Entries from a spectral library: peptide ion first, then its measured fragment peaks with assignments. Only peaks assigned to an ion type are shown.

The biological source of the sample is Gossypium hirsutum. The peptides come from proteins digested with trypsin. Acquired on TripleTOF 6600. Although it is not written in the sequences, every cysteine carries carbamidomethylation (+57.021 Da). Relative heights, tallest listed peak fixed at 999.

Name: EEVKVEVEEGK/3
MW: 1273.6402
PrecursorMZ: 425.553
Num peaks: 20
102.0550 655 a1
129.1030 629 y1-H2O
204.1370 221 y2
241.0840 165 b2-H2O
333.1760 343 y3
340.1480 123 b3-H2O
419.5460 995 prec-H2O^3
444.2050 321 y4-H2O
457.2280 143 internal VEVE
462.2200 773 y4
468.2450 174 b4-H2O
561.2930 491 y5
567.3130 523 b5-H2O
690.3260 119 y6
696.3590 999 b6-H2O
789.3960 135 y7
795.4230 231 b7-H2O
899.4930 110 y8-H2O
917.4870 326 y8
1016.5680 684 y9
Conf.: 0.99